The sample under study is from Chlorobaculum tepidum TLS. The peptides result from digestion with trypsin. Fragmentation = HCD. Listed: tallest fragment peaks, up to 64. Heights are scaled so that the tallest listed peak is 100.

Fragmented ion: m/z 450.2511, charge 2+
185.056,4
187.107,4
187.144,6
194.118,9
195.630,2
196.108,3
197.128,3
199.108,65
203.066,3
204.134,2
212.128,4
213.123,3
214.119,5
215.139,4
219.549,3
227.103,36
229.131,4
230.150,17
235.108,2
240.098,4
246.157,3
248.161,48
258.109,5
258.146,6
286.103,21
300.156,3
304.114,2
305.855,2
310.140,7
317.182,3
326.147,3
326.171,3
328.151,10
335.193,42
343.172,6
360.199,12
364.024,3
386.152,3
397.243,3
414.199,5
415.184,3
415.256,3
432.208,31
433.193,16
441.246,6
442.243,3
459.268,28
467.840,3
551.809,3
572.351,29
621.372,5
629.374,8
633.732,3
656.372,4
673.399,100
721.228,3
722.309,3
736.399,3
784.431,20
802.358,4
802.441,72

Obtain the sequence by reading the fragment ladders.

The precursor sits at m/z 450.2511 with charge 2+, so the neutral mass is 898.488 Da.

Take water plus a proton (19.018) as the start and read the y series from the C-terminus:
y2 246.157: +227.139 = a gap, perhaps A + R, or L/I + N, or Q + V
y3 360.199: +114.042 = N
y4 459.268: +99.069 = V
y5 572.351: +113.083 = L/I
y6 673.399: +101.048 = T
y7 802.441: +129.042 = E
From the last y ion to the whole peptide (MH+): 97.05 = P

Starting from a proton (1.007), the b series reads from the N-terminus:
b2 227.103: +226.096 = a gap, perhaps E + P
b3 328.151: +101.048 = T

The steps fix PETLVN<227.139>, where a mass stands for residues that they leave open. Leu and Ile weigh the same, so both are written L.

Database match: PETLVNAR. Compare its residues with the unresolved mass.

AR accounts for the 227.139 gap (calc. 227.138).
Peptide mass: 898.487 Da (calculated).

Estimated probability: 99%
Explained peaks:
673.40: y6
802.44: y7
199.11: a2
227.10: b2
572.35: y5
459.27: y4
784.43: y7-H2O
360.20: y3
328.15: b3
310.14: b3-H2O
343.17: y3-NH3
441.25: precursor-H2O^2
187.14: int(TL-CO)
214.12: int(VN)
656.37: y6-NH3
215.14: int(TL)
229.13: y2-NH3
246.16: y2
442.24: y4-NH3
300.16: a3
197.13: int(TL-H2O)